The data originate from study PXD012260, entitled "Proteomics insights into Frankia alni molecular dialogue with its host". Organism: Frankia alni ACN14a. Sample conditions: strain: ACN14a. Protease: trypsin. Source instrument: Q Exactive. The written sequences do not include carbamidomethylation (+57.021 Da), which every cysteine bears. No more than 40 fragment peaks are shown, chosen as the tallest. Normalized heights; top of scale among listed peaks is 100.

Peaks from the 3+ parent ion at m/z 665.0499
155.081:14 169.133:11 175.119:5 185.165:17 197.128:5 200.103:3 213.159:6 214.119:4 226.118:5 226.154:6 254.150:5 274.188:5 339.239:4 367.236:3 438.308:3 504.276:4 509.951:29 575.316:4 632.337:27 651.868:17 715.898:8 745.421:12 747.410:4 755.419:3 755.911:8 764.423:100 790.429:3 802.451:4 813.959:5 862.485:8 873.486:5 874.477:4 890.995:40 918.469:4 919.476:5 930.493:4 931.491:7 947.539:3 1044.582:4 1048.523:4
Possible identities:
1. VLGPVPQGGQGLYVVTRPR 90%
Formula: C90H149N27O24 | Error: +0.5 ppm | Share of listed intensity explained: 65% | Protein match: Halogenase (FRAAL4634, Q0RGW0) | Location: 476-494 | Taxon: Frankia alni | Neutral mass: 1992.128 Da | Order not shown by the fragments: G8-P18
Fragment annotation: 175.12 = y1 | 651.87 = y12++ | 715.90 = y13++ | 764.42 = y14++ | 813.96 = y15++ | 862.49 = y16++ | 891.00 = y17++ | 947.54 = y18++ | 213.16 = b2 | 367.24 = b4 | 755.42 = y14-H2O++ | 755.91 = y14-NH3++ | 185.17 = a2 | 339.24 = a4 | 155.08 = int(GP) | 169.13 = int(PV-CO) | 197.13 = int(PV) | 226.12 = int(PQ) | 254.15 = int(GPV)
Likely interfering peptide: GMLKPVYEEAQLGTAEVR (3+, m/z 664.35): 274.19 = y2 | 575.32 = y5 | 632.34 = y6 | 745.42 = y7 | 873.49 = y8